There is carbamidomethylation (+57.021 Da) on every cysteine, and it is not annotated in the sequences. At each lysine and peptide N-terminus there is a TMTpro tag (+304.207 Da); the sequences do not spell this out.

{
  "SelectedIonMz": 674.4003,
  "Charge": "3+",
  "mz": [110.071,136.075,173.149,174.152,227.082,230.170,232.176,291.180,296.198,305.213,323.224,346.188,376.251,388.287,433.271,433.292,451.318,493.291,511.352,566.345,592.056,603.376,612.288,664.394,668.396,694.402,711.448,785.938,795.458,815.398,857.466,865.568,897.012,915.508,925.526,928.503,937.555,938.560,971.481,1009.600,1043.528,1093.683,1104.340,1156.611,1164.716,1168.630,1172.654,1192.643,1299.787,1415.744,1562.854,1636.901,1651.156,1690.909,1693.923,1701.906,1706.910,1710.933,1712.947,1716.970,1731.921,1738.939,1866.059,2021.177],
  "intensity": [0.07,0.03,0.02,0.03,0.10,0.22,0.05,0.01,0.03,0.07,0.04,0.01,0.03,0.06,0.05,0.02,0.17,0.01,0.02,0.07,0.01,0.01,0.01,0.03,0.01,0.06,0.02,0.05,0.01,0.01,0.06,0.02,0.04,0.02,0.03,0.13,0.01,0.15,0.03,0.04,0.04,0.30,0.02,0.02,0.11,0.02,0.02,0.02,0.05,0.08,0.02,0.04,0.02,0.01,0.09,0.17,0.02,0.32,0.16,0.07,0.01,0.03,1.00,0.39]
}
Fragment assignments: 451.32 = y1, 566.35 = y2, 694.40 = y3, 857.47 = y4, 928.50 = y5, 1043.53 = y6, 1156.61 = y7, 433.27 = b1, 865.57 = b2, 433.29 = b2++, 1093.68 = b4, 1164.72 = b5, 664.39 = b6++, 785.94 = b8++, 668.40 = p-H2O+++, 2021.18 = p, 136.08 = imm Y, 305.21 = intact tag
Proposed sequence: QKLDAYQDK, 0.99
Mods: only the fixed ones
Calculated mass: 2020.1775 Da
Error: +0.8 ppm
Bonds covered: 8 of 8
Residues whose order the peaks leave open: none

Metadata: Peptides were generated by digestion with trypsin. Instrument | Orbitrap Exploris 480. Fragment peaks have been charge-reduced to 1+ wherever their charge could be determined.